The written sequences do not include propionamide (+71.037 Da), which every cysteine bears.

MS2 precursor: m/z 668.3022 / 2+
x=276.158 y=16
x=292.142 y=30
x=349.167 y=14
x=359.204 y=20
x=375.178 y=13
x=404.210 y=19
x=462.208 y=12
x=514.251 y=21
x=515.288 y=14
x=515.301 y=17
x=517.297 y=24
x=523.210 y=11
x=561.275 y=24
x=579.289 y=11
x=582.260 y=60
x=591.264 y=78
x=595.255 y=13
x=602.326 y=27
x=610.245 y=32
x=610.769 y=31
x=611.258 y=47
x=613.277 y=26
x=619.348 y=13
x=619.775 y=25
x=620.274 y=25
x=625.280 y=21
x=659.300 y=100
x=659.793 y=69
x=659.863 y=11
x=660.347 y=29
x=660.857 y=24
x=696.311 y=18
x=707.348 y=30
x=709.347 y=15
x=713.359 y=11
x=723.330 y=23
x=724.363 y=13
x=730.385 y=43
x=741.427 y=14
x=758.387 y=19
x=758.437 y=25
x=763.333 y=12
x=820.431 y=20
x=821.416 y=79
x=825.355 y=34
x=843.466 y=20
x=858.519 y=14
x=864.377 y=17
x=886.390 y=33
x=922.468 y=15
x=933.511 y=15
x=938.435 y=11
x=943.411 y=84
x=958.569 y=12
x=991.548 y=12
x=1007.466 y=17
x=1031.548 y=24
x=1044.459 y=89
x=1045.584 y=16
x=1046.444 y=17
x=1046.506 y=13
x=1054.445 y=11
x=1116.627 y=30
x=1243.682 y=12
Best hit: PGHTGYLSCCR [99%]
Modifications: only the fixed ones; Calculated mass: 1334.5860 Da; Intensity explained: 47%; Bond coverage: 9 of 10; Precursor neutral mass: 1334.590 Da; Termini: one end was not made by the enzyme; Order taken from the database: C10-R11
Interpreted peaks:
- y2, 349.167
- y3, 523.210
- y4, 610.245
- y5, 723.330
- y6, 886.390
- y7, 943.411
- y8, 1044.459
- y9++, 591.264
- y10++, 619.775
- b3, 292.142
- b6, 613.277
- y9-H2O++, 582.260
- y10-H2O++, 610.769
- y10-NH3++, 611.258
- b4-H2O, 375.178
- b6-H2O, 595.255
- precursor-H2O++, 659.300
- precursor-NH3++, 659.793
- y10++ isotope, 620.274

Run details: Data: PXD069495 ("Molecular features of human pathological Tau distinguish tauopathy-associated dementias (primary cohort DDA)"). The sample analysed here came from Homo sapiens. The sample: material: cerebral cortex; clinical group: Alzheimer disease; extract: sarkosyl-insoluble fraction. enzyme=trypsin. Run on timsTOF Pro.